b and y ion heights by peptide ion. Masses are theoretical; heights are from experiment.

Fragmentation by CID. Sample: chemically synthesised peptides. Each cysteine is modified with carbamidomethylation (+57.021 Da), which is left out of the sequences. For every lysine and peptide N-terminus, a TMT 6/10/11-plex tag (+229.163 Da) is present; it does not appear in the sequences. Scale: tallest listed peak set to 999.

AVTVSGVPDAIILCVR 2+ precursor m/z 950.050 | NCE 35
301.207	120	b(1)
400.276	180	b(2)
434.218	20	y(3)
501.323	230	b(3)
528.797	30	y(9)^2
547.302	50	y(4)
600.392	250	b(4)
660.386	70	y(5)
687.424	210	b(5)
699.892	10	y(13)^2
744.445	380	b(6)
750.416	20	y(14)^2
773.470	30	y(6)
799.950	20	y(15)^2
843.514	729	b(7)
844.507	969	y(7)
940.567	80	b(8)
959.534	20	y(8)
1055.593	290	b(9)
1056.587	999	y(9)
1126.631	40	b(10)
1155.655	80	y(10)
1212.677	290	y(11)
1239.715	60	b(11)
1299.709	559	y(12)
1352.799	60	b(12)
1398.777	170	y(13)
1465.883	30	b(13)
1499.825	240	y(14)
1598.893	110	y(15)
1724.982	20	b(15)

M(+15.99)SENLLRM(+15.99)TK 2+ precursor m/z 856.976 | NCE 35
376.276	999	y(1)
560.839	999	y(7)^2
593.280	999	b(3)
624.359	500	y(3)
669.341	500	b(9)^2
780.460	500	y(4)
933.491	500	b(6)
1120.671	999	y(7)
1337.675	500	b(9)

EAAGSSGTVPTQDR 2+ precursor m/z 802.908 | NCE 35
359.213	422	b(1)
418.204	22	y(3)
430.250	422	b(2)
501.287	278	b(3)
519.252	22	y(4)
558.308	222	b(4)
588.286	55	y(12)^2
616.305	955	y(5)
623.805	11	y(13)^2
645.341	255	b(5)
715.373	222	y(6)
732.373	255	b(6)
816.421	89	y(7)
873.442	233	y(8)
890.442	377	b(8)
960.474	278	y(9)
989.510	999	b(9)
1047.506	178	y(10)
1086.563	67	b(10)
1104.528	566	y(11)
1175.565	344	y(12)
1187.611	155	b(11)
1246.602	366	y(13)
1430.696	511	b(13)

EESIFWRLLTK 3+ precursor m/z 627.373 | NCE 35
359.213	200	b(1)
376.276	480	y(1)
430.300	80	y(5)^2
477.323	879	y(2)
488.255	360	b(2)
523.340	160	y(6)^2
575.287	480	b(3)
589.314	799	b(7)^2
590.407	879	y(3)
596.874	200	y(7)^2
645.856	80	b(8)^2
653.416	120	y(8)^2
688.371	639	b(4)
696.932	919	y(9)^2
702.398	200	b(9)^2
703.492	999	y(4)
752.922	280	b(10)^2
761.453	999	y(10)^2
835.440	879	b(5)
1021.519	120	b(6)

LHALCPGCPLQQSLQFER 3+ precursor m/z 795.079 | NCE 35
304.162	11	y(2)
332.721	22	b(4)^2
343.254	33	b(1)
412.736	119	b(5)^2
451.230	98	y(3)
480.313	65	b(2)
489.773	65	b(7)^2
518.265	33	y(8)^2
551.350	76	b(3)
569.789	380	b(8)^2
574.807	22	y(9)^2
579.289	109	y(4)
618.315	33	b(9)^2
623.333	402	y(10)^2
664.434	206	b(4)
674.857	98	b(10)^2
692.373	98	y(5)
703.348	109	y(11)^2
731.859	65	y(12)^2
738.886	206	b(11)^2
779.405	152	y(6)
780.385	999	y(13)^2
802.916	22	b(12)^2
824.465	423	b(5)
846.432	76	b(13)^2
860.401	185	y(14)^2
902.974	65	b(14)^2
907.463	185	y(7)
916.943	33	y(15)^2
921.518	11	b(6)
952.461	22	y(16)^2
967.003	185	b(15)^2
978.539	87	b(7)
1020.991	54	y(17)^2
1035.522	109	y(8)
1040.537	76	b(16)^2
1105.058	130	b(17)^2
1138.570	163	b(8)
1148.606	33	y(9)
1245.659	304	y(10)
1348.707	22	b(10)
1559.763	43	y(13)

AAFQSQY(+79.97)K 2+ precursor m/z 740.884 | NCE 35
301.207	460	b(1)
372.244	500	b(2)
376.276	729	y(1)
481.731	20	y(5)^2
519.313	509	b(3)
555.265	30	y(6)^2
590.784	40	y(7)^2
619.305	430	y(2)
647.371	999	b(4)
734.403	170	b(5)
747.364	40	y(3)
834.396	959	y(4)
862.462	260	b(6)
962.455	30	y(5)
1105.492	270	b(7)
1109.523	599	y(6)
1180.560	500	y(7)

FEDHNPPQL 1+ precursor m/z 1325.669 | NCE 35
454.266	90	y(4)
506.281	40	b(2)
621.308	290	b(3)
705.368	70	y(6)
758.367	180	b(4)
820.395	20	y(7)
872.410	999	b(5)
969.463	90	b(6)
1194.574	110	b(8)

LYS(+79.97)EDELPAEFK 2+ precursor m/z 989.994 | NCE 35
343.254	100	b(1)
376.276	130	y(1)
467.284	20	y(6)^2
506.318	120	b(2)
523.344	230	y(2)
652.387	60	y(3)
653.840	30	y(9)^2
723.424	30	y(4)
802.359	490	b(4)
818.871	20	y(11)^2
820.477	999	y(5)
917.385	210	b(5)
933.561	509	y(6)
1046.428	170	b(6)
1062.603	539	y(7)
1159.512	370	b(7)
1177.630	140	y(8)
1306.673	170	y(9)
1327.602	30	b(9)
1456.645	50	b(10)
1473.671	40	y(10)
1603.713	30	b(11)
1636.734	20	y(11)

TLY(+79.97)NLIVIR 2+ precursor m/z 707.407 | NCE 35
288.203	470	y(2)
331.218	210	b(1)
387.271	999	y(3)
444.302	190	b(2)
500.355	250	y(4)
542.302	10	y(8)^2
613.440	240	y(5)
687.332	140	b(3)
727.482	100	y(6)
801.375	140	b(4)
914.459	450	b(5)
970.512	140	y(7)
1027.543	939	b(6)
1083.596	440	y(8)
1126.611	639	b(7)
1239.695	519	b(8)

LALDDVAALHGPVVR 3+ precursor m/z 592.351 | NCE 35
175.119	20	y(1)
332.698	330	y(6)^2
343.254	10	b(1)
389.240	80	y(7)^2
414.291	50	b(2)
424.759	90	y(8)^2
460.277	130	y(9)^2
470.309	190	y(4)
509.811	190	y(10)^2
527.330	999	y(5)
567.325	80	y(11)^2
624.861	340	b(10)^2
642.402	80	b(4)
653.372	230	b(11)^2
664.389	789	y(6)
716.899	20	y(14)^2
751.432	90	b(13)^2
757.429	549	b(5)
777.473	160	y(7)
800.967	170	b(14)^2
848.510	130	y(8)
856.498	170	b(6)
919.547	40	y(9)
927.535	110	b(7)
998.572	290	b(8)
1111.656	270	b(9)

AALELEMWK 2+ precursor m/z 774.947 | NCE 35
301.207	300	b(1)
372.244	480	b(2)
376.276	490	y(1)
485.328	450	b(3)
562.355	679	y(2)
614.371	999	b(4)
693.396	849	y(3)
727.455	490	b(5)
822.438	589	y(4)
856.498	979	b(6)
935.522	789	y(5)
987.538	589	b(7)
1064.565	559	y(6)
1173.618	240	b(8)
1177.649	340	y(7)
1248.686	390	y(8)